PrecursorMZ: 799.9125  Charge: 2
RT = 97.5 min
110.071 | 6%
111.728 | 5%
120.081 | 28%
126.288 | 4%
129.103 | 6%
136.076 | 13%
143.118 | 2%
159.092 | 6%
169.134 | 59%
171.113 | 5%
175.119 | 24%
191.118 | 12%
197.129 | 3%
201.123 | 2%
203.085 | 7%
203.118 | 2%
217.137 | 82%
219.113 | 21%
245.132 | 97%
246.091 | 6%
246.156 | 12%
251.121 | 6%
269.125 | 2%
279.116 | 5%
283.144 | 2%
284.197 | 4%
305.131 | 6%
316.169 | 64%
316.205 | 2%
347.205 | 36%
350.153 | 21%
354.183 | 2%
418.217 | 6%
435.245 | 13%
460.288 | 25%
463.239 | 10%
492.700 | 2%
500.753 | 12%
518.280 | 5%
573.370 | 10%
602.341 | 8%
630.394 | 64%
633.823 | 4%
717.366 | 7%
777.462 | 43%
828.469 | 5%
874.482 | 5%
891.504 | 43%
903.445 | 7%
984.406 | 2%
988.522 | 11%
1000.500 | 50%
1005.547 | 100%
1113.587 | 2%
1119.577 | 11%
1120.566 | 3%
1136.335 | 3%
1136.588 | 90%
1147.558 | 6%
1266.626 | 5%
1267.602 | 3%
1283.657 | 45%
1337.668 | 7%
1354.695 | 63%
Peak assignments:
120.081: imm F
143.118: GL-CO internal
171.113: GL internal
175.119: y1
191.118: AF-CO internal
203.085: MA internal
217.137: a2
219.113: AF internal
245.132: b2
246.091: MN internal
246.156: y2
251.121: FM-CO internal
279.116: FM internal
284.197: GLI internal
316.169: b3
347.205: y3
350.153: MAF internal
435.245: a4
460.288: y4
463.239: b4
573.370: y5
630.394: y6
633.823: y11-NH3^2
777.462: y7
874.482: y8-NH3
891.504: y8
988.522: y9-NH3
1005.547: y9
1136.588: y10
1266.626: y11-NH3
1283.657: y11
1337.668: y12-NH3
1354.695: y12
Matches: {"LMAFMNNFGLITAR": "near certain"}
Elemental formula: C72H115N19O18S2; Precursor error: -0.3 ppm; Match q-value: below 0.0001; Protein: Aconitase (Pden_4567, A1BAT6); Protein positions: 491-504; Residues the ladder does not order: L1-M2

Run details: The sample analysed here came from Paracoccus denitrificans SD1. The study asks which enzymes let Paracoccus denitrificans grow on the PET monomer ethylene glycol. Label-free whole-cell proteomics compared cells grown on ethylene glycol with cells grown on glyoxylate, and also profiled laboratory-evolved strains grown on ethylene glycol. The sample: material: cells. Cleavage enzyme: trypsin. MS instrument: Orbitrap Exploris 480 | fragmentation: HCD.